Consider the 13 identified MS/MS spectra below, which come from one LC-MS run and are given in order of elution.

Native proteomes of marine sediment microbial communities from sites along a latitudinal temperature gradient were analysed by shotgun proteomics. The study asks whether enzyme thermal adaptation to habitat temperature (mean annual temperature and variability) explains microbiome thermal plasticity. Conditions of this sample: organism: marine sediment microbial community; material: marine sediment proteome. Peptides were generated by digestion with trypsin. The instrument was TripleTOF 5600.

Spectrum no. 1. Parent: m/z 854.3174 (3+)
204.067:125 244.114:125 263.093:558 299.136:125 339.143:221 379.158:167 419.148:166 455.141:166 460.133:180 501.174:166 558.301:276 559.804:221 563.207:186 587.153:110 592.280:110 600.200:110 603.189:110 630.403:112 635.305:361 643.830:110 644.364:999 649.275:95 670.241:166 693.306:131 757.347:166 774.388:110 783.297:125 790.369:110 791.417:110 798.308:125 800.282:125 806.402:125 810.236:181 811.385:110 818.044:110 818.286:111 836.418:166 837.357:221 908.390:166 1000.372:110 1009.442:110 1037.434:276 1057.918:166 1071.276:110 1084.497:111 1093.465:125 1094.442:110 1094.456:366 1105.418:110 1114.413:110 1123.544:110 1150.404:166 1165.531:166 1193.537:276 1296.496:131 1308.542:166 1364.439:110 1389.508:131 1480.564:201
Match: DRPEHSDADGVEGDDSDNSDNADE - probable, 90%
Elemental formula: C96H141N31O52
Mass error: -1.5 ppm
Share of listed intensity explained: 15%
Bond coverage: 6 of 23
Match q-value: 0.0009
Explained peaks: 263.093 is y2, 798.308 is b15(2+), 837.357 is b7, 908.390 is b8, 1105.418 is b21-18(2+), 1114.413 is b21(2+), 1308.542 is b12, 1364.439 is y13-18

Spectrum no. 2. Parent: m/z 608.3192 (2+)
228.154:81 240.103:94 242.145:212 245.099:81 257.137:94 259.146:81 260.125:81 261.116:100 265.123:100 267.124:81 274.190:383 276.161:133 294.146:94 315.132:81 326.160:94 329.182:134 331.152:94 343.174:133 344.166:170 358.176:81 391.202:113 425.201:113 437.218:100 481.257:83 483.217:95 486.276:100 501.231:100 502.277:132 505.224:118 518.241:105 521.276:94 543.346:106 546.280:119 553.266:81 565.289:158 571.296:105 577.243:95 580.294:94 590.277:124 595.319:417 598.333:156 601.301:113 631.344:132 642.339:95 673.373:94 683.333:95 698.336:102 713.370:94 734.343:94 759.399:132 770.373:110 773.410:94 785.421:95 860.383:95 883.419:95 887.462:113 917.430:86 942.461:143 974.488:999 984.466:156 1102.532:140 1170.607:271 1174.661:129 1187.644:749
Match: IQSQQEIDVR - confident, 99%
Elemental formula: C50H86N16O19
Mass error: -1.4 ppm
Share of listed intensity explained: 26%
Bond coverage: 6 of 9
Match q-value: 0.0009
Explained peaks: 242.145 is b2, 274.190 is y2, 329.182 is b3, 631.344 is y5, 759.399 is y6, 887.462 is y7, 942.461 is b8, 974.488 is y8, 1102.532 is y9

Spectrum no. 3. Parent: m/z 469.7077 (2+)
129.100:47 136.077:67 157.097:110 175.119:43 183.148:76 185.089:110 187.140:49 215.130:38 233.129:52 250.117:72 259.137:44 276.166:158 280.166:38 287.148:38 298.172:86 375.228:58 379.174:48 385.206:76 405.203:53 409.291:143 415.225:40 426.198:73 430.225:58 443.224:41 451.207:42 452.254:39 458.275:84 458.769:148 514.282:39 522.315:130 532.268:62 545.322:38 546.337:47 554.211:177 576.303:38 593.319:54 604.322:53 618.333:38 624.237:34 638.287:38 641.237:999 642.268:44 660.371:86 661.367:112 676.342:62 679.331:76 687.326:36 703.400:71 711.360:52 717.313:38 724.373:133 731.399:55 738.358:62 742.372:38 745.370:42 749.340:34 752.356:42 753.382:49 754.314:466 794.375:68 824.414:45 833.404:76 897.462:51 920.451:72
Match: SPISC[+45.9877]ETR - probable, 90%
Explained peaks: 157.097 is a2, 175.119 is y1, 185.089 is b2, 259.137 is y2-17, 276.166 is y2, 280.166 is b3-18, 298.172 is b3, 385.206 is b4, 405.203 is y3, 426.198 is y7(2+), 554.211 is y4, 641.237 is y5, 754.314 is y6

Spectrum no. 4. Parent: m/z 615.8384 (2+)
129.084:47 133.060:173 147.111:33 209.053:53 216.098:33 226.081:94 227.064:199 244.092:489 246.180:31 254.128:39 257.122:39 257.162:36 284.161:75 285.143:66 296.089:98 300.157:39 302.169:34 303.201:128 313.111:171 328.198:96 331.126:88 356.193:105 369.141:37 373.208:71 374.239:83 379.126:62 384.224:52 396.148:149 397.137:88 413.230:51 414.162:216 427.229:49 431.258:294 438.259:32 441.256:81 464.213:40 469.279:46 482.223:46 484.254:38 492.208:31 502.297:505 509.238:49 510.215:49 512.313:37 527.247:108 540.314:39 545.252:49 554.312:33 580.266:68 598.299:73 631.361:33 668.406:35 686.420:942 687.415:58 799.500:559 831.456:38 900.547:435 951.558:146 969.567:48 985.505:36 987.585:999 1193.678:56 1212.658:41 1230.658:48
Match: DQSTLAIAGAGVK - confident, 99%
Elemental formula: C52H91N15O19
Mass error: +0.6 ppm
Share of listed intensity explained: 72%
Bond coverage: 10 of 12
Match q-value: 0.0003
Explained peaks: 147.111 is y1, 216.098 is a2, 226.081 is b2-18, 227.064 is b2-17, 244.092 is b2, 246.180 is y2, 257.122 is int. AGAG, 284.161 is int. STL-18, 302.169 is int. STL, 303.201 is y3, 313.111 is b3-18, 331.126 is b3, 373.208 is int. STLA, 374.239 is y4, 414.162 is b4-18, 431.258 is y5, 502.297 is y6, 527.247 is b5-18, 545.252 is b5, 686.420 is y8, 799.500 is y9, 900.547 is y10, 969.567 is y11-18, 985.505 is b11, 987.585 is y11, 1230.658 is parent

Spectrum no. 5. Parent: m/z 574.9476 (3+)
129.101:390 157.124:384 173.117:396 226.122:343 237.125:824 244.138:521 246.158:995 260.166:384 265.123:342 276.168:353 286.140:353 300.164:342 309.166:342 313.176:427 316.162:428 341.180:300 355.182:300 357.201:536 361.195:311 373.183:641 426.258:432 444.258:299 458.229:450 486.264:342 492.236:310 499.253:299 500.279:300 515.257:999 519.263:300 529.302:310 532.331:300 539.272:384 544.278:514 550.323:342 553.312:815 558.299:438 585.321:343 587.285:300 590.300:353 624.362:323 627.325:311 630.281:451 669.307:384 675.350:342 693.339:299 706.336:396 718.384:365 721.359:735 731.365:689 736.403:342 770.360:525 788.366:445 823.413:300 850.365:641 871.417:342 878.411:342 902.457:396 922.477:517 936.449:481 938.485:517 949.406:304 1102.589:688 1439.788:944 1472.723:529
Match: TYLAQSGLTGTDGPDAR - probable, 90%
Elemental formula: C72H115N21O28
Mass error: -0.6 ppm
Share of listed intensity explained: 20%
Bond coverage: 7 of 16
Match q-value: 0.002
Explained peaks: 237.125 is a2, 246.158 is y2, 265.123 is b2, 458.229 is y4, 515.257 is y5, 630.281 is y6, 721.359 is b7, 770.360 is y8-18, 788.366 is y8

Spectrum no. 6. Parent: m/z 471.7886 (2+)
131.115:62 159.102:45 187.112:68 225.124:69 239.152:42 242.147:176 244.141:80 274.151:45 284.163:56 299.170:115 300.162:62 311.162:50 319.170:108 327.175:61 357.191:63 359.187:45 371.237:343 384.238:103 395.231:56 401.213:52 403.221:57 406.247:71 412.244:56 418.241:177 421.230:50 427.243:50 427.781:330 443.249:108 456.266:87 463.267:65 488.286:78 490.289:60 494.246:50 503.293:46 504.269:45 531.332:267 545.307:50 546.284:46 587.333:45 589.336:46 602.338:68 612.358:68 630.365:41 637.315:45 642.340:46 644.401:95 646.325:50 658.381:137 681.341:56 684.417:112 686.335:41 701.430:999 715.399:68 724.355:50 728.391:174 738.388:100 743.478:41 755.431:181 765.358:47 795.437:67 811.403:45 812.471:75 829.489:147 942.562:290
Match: LQGLIVGSR - probable, 95%
Elemental formula: C41H75N13O12
Mass error: -3.4 ppm
Share of listed intensity explained: 40%
Bond coverage: 6 of 8
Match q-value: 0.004
Explained peaks: 225.124 is b2-17, 242.147 is b2, 244.141 is y2-18, 299.170 is b3, 319.170 is y3, 395.231 is b4-17, 401.213 is y4-17, 406.247 is y8-18(2+), 418.241 is y4, 531.332 is y5, 644.401 is y6, 684.417 is y7-17, 701.430 is y7, 812.471 is y8-17, 829.489 is y8

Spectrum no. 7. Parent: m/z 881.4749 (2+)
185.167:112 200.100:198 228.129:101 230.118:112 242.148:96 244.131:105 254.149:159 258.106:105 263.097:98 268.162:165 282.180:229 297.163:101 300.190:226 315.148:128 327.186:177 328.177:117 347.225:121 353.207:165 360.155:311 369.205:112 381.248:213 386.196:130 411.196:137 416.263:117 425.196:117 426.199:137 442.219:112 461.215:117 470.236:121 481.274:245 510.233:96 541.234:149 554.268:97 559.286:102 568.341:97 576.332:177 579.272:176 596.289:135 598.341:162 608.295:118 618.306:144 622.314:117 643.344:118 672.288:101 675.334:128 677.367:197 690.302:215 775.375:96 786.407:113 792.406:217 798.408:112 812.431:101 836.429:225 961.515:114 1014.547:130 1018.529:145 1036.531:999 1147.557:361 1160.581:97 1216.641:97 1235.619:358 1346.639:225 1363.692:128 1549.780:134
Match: LVSVQAQPFDTTQLSK - confident, 99%
Elemental formula: C78H128N20O26
Mass error: +2.5 ppm
Share of listed intensity explained: 47%
Bond coverage: 11 of 15
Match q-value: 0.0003
Explained peaks: 185.167 is a2, 282.180 is b3-18, 300.190 is b3, 347.225 is y3, 360.155 is int. PFD, 381.248 is b4-18, 470.236 is y8(2+), 576.332 is y5, 598.341 is b6, 618.306 is y11(2+), 677.367 is y6, 690.302 is int. PFDTTQ, 775.375 is y7-17, 792.406 is y7, 1018.529 is y9-18, 1036.531 is y9, 1147.557 is y10-17, 1235.619 is y11, 1346.639 is y12-17, 1363.692 is y12, 1549.780 is y14

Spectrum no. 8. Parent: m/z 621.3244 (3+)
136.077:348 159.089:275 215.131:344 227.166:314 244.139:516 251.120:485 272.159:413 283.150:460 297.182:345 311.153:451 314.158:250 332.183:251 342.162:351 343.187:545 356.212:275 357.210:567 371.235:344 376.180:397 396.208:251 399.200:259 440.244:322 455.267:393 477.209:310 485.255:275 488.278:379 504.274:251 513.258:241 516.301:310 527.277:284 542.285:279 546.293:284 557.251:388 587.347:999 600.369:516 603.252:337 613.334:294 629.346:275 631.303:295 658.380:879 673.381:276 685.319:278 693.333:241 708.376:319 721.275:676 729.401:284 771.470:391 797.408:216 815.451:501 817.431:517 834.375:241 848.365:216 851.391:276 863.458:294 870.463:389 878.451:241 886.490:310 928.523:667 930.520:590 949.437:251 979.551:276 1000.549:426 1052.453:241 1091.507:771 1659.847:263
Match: TLGVPYTDEDIAGAAAAVK - probable, 90%
Elemental formula: C82H132N20O29
Mass error: +2.4 ppm
Share of listed intensity explained: 20%
Bond coverage: 6 of 18
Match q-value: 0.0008
Explained peaks: 136.077 is Y immonium, 272.159 is b3, 371.235 is b4, 587.347 is y7, 613.334 is b6-18, 658.380 is y8, 771.470 is y9, 886.490 is y10, 1091.507 is b10

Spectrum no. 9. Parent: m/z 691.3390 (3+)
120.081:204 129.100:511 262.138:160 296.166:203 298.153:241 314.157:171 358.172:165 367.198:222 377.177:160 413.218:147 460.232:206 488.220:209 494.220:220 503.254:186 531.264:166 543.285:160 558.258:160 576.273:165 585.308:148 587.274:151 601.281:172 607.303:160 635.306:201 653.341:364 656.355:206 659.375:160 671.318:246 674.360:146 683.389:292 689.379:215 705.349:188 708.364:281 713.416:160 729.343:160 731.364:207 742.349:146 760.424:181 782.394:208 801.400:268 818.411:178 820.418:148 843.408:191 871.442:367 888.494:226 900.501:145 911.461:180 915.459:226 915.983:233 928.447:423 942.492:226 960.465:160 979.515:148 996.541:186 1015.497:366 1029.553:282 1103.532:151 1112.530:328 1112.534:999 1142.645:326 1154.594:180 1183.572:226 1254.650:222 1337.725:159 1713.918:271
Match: EALAGQTFAAPSGYTLTMDK - probable, 90%
Elemental formula: C91H142N22O31S
Mass error: +0.9 ppm
Share of listed intensity explained: 23%
Bond coverage: 8 of 19
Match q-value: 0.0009
Explained peaks: 120.081 is F immonium, 262.138 is y2, 296.166 is b3-18, 358.172 is int. AGQT, 367.198 is b4-18, 494.220 is y4, 607.303 is y5, 708.364 is y6, 818.411 is b8, 871.442 is b9-18, 928.447 is y8, 960.465 is b10, 1112.530 is y10, 1183.572 is y11

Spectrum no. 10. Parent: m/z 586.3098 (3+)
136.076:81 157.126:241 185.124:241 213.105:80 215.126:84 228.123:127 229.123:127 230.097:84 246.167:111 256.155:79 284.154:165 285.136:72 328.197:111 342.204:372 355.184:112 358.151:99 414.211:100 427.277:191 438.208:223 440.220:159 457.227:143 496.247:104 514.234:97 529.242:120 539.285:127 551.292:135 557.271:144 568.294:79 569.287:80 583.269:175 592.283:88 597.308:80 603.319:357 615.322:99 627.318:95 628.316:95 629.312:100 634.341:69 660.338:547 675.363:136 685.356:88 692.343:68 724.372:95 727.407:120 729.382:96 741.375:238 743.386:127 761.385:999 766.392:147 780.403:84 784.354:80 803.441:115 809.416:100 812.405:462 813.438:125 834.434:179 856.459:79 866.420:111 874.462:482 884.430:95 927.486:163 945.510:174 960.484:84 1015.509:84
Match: ALVDLDNAALTGPEMVK - probable, 90%
Elemental formula: C76H129N19O26S
Mass error: -0.1 ppm
Share of listed intensity explained: 39%
Bond coverage: 6 of 16
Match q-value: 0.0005
Explained peaks: 603.319 is y5, 660.338 is y6, 741.375 is b7, 743.386 is y7-18, 761.385 is y7, 812.405 is b8, 834.434 is y16-18(2+), 856.459 is y8-18, 866.420 is b9-17, 874.462 is y8, 927.486 is y9-18, 945.510 is y9

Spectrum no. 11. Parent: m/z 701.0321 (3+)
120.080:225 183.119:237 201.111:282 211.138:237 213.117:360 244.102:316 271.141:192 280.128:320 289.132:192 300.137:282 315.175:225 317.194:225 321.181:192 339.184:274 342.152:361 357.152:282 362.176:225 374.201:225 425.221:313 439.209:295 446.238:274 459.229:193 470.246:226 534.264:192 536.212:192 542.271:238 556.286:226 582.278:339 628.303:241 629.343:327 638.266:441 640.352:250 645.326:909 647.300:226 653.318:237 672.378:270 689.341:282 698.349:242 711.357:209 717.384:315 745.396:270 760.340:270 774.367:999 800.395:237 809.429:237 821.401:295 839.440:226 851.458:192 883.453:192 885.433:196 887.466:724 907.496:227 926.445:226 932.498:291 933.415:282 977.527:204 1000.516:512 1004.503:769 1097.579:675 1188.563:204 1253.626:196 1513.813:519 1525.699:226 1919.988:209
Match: AFADKLTDAAPLIEAQEAAR - probable, 90%
Elemental formula: C92H149N25O31
Mass error: -5.1 ppm
Share of listed intensity explained: 29%
Bond coverage: 7 of 19
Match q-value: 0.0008
Explained peaks: 120.080 is F immonium, 317.194 is y3, 374.201 is b7(2+), 446.238 is y4, 542.271 is b11-18(2+), 556.286 is y5-18, 628.303 is y6-17, 645.326 is y6, 774.367 is y7, 887.466 is y8, 1004.503 is b10, 1097.579 is y10

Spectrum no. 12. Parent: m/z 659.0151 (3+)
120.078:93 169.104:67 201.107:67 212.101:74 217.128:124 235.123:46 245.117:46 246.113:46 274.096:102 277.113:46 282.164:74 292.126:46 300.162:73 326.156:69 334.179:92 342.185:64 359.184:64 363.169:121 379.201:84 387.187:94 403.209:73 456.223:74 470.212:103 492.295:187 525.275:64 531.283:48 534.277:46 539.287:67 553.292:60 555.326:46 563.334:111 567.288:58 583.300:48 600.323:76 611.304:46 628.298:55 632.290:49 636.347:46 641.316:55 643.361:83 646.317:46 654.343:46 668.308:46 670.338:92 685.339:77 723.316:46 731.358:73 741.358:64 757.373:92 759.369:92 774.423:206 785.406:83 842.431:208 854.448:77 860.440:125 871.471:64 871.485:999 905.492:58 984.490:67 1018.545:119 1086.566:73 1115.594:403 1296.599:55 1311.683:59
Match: LSGELTSATPFPNPALFGR - probable, 90%
Elemental formula: C90H139N23O27
Mass error: +1.2 ppm
Share of listed intensity explained: 54%
Bond coverage: 8 of 18
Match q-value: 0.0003
Explained peaks: 120.078 is F immonium, 212.101 is int. PN, 282.164 is y5(2+), 379.201 is y3, 387.187 is b4, 456.223 is int. PFPN, 492.295 is y4, 563.334 is y5, 583.300 is b6-18, 600.323 is y11-17(2+), 643.361 is y6-17, 670.338 is b7-18, 774.423 is y7, 842.431 is b9-18, 854.448 is y8-17, 860.440 is b9, 871.485 is y8, 1018.545 is y9, 1086.566 is b11-18, 1115.594 is y10

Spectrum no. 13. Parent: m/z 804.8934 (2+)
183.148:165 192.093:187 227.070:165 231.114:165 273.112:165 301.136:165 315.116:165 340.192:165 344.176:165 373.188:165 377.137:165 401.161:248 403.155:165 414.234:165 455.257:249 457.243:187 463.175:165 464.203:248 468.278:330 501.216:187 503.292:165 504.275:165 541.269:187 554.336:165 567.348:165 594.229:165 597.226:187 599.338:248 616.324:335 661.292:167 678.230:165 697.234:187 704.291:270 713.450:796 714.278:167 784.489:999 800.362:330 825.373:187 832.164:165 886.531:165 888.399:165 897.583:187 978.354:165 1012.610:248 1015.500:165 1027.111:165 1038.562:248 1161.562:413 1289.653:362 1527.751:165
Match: FGDGAC[+45.9877]DLAPLSGLVK - probable, 90%
Explained peaks: 468.278 is int. PLSGL, 567.348 is int. PLSGLV, 713.450 is y7, 784.489 is y8, 897.583 is y9, 1012.610 is y10, 1289.653 is y13